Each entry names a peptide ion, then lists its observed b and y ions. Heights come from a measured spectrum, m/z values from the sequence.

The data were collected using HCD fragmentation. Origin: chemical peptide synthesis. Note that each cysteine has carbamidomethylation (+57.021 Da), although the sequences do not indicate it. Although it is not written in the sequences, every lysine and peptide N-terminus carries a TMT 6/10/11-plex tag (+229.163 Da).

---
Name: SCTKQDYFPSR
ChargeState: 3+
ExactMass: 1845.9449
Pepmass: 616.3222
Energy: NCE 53
MZ: [175.119, 262.151, 317.202, 359.204, 468.273, 477.233, 506.272, 532.302, 578.281, 589.816, 669.336, 784.362]
int: [999, 70, 300, 430, 180, 230, 160, 30, 150, 380, 440, 40]
assignment: ["y1", "y2", "b1", "y3", "b4^2", "b2", "y4", "b5^2", "b3", "b6^2", "y5", "y6"]

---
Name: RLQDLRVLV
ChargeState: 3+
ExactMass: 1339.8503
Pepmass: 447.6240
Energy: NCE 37
MZ: [118.086, 193.639, 231.170, 250.181, 300.216, 314.211, 371.724, 386.271, 428.266, 486.340, 499.355, 506.317, 599.424, 714.451, 742.441, 842.509, 855.525, 955.594]
int: [240, 160, 180, 40, 80, 60, 999, 40, 240, 80, 200, 60, 619, 180, 60, 40, 40, 40]
assignment: ["y1", "b1^2", "y2", "b2^2", "y5^2", "b3^2", "b4^2", "b1", "b5^2", "y4", "b2", "b6^2", "y5", "y6", "b4", "y7", "b5", "y8"]

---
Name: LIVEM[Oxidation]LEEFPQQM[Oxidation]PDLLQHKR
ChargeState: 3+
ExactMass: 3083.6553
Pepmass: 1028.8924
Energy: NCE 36
MZ: [175.119, 266.692, 335.222, 343.254, 399.251, 455.793, 456.338, 512.335, 532.377, 555.407, 618.375, 669.436, 684.449, 691.892, 755.922, 797.494, 819.951, 831.485, 868.477, 942.012, 944.569, 1023.662, 1071.054, 1073.611, 1127.596, 1202.654, 1235.742, 1349.722, 1382.778, 1510.836, 1638.895, 1735.948]
int: [270, 24, 82, 764, 82, 59, 799, 999, 141, 646, 435, 165, 705, 59, 59, 200, 47, 458, 353, 106, 212, 423, 47, 235, 47, 588, 976, 388, 82, 59, 35, 47]
assignment: ["y1", "y2^2", "y3^2", "b1", "y4^2", "y5^2", "b2", "y6^2", "y2", "b3", "y8^2", "y3", "b4", "y9^2", "y10^2", "y4", "y11^2", "b5", "y12^2", "y13^2", "b6", "y6", "y15^2", "b7", "y16^2", "b8", "y8", "b9", "y9", "y10", "y11", "y12"]

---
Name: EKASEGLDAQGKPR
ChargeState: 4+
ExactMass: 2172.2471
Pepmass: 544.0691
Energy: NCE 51
MZ: [175.119, 272.172, 315.218, 343.729, 358.739, 359.213, 394.258, 407.758, 437.774, 443.277, 500.790, 502.295, 530.806, 585.843, 587.348, 644.861, 680.380, 686.451, 744.409, 787.508, 814.510, 885.547, 1000.574, 1003.582, 1060.604, 1170.679, 1288.715, 1299.722, 1386.754, 1457.791]
int: [789, 839, 30, 100, 220, 659, 260, 40, 430, 689, 50, 669, 999, 70, 150, 709, 60, 200, 30, 70, 70, 380, 150, 30, 70, 110, 50, 30, 70, 70]
assignment: ["y1", "y2", "y3^2", "y4^2", "b2^2", "b1", "b3^2", "y5^2", "b4^2", "y6^2", "y7^2", "b5^2", "b6^2", "y9^2", "b7^2", "b8^2", "b9^2", "y4", "b10^2", "b3", "y5", "y6", "y7", "b5", "b6", "y9", "b8", "y10", "y11", "y12"]

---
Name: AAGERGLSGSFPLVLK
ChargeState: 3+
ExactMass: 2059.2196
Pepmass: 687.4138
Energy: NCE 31
MZ: [301.207, 357.708, 372.244, 376.276, 399.786, 442.761, 473.320, 486.277, 489.360, 558.308, 588.428, 631.838, 680.365, 701.512, 736.907, 751.966, 786.441, 798.565, 842.983, 844.998, 880.517, 945.633, 1089.687, 1115.601, 1176.719, 1262.669, 1346.824, 1472.806, 1571.874]
int: [120, 200, 60, 589, 480, 30, 120, 60, 809, 400, 659, 999, 310, 310, 779, 170, 799, 989, 370, 100, 240, 80, 70, 100, 30, 410, 90, 30, 60]
assignment: ["b1", "b5^2", "b2", "y1", "y5^2", "b7^2", "y6^2", "b8^2", "y2", "b4", "y3", "b11^2", "b12^2", "y4", "b13^2", "y12^2", "b14^2", "y5", "b15^2", "y14^2", "y15^2", "y6", "y8", "b10", "y9", "b11", "y11", "b13", "b14"]

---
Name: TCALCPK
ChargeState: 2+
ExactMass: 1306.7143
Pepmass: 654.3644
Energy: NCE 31
MZ: [331.218, 376.276, 473.328, 491.249, 562.286, 633.359, 675.370, 746.443, 817.480, 835.400, 977.511]
int: [230, 230, 999, 190, 370, 390, 420, 240, 80, 539, 230]
assignment: ["b1", "y1", "y2", "b2", "b3", "y3", "b4", "y4", "y5", "b5", "y6"]

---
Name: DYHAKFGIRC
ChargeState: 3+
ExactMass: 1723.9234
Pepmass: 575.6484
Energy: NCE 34
MZ: [179.048, 323.163, 335.150, 345.197, 358.682, 505.255, 508.260, 537.311, 540.813, 609.342, 610.845, 639.356, 645.319, 652.324, 690.874, 695.898, 716.357, 1009.581, 1080.619]
int: [320, 240, 70, 999, 100, 120, 380, 410, 280, 310, 320, 340, 250, 230, 809, 380, 130, 60, 60]
assignment: ["y1", "b3^2", "y2", "b1", "b4^2", "y4", "b2", "b5^2", "y7^2", "y8^2", "b6^2", "b7^2", "b3", "y5", "y9^2", "b8^2", "b4", "y6", "y7"]

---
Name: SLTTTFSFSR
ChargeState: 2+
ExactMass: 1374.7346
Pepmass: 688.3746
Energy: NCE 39
MZ: [175.119, 262.151, 317.202, 409.219, 430.286, 496.251, 531.334, 632.382, 643.320, 733.429, 744.367, 845.415, 880.498, 946.463, 967.530, 1059.547, 1114.598, 1201.630]
int: [999, 180, 909, 110, 410, 130, 310, 290, 110, 430, 110, 130, 160, 220, 220, 160, 30, 110]
assignment: ["y1", "y2", "b1", "y3", "b2", "y4", "b3", "b4", "y5", "b5", "y6", "y7", "b6", "y8", "b7", "y9", "b8", "b9"]